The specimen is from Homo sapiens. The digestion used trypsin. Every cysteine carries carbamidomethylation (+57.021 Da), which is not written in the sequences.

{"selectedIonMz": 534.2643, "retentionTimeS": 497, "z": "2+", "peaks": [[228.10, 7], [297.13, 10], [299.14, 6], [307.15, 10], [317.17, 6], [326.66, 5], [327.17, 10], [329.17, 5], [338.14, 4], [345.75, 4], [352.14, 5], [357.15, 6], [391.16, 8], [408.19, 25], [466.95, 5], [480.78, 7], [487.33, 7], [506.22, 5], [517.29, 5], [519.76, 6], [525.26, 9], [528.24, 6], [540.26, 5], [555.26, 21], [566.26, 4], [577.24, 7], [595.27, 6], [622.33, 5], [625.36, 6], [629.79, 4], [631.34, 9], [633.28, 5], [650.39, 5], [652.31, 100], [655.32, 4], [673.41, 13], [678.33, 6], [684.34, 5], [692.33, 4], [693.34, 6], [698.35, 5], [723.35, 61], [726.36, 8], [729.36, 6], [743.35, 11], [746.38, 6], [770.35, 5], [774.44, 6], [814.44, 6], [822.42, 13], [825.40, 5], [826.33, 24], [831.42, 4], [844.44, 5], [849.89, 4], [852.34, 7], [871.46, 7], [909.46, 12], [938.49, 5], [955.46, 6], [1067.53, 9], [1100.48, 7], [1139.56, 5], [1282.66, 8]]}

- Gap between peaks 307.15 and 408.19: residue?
  The two peaks differ by 101.04; this matches threonine (T), residue mass 101.05.

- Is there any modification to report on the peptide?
  No modifications to list.

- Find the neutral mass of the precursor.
  Computed: 1066.514 Da. Method: (m/z − 1.00728) × 2.

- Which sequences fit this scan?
  SASVAPFTCK
Conf.: very high, 99%
Next best: none in contention

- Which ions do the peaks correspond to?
  y5+ (652.31); y6+ (723.35); y3+ (408.19); y4+ (555.26); y7+ (822.42); y8+ (909.46); y2+ (307.15); prec-H2O++ (525.26); prec+ (1067.53); y3-NH3+ (391.16); b3-H2O+ (228.10); y5++ (326.66)

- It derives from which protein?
  Nuclear pore complex protein Nup153 (NUP153, P49790), residues 1057 to 1066.

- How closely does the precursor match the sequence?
  The deviation from the calculated m/z of 534.2631 is +2.2 ppm.

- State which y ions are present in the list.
  y2, y3, y4, y5, y6, y7 and y8.

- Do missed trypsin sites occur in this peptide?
  Count: 0.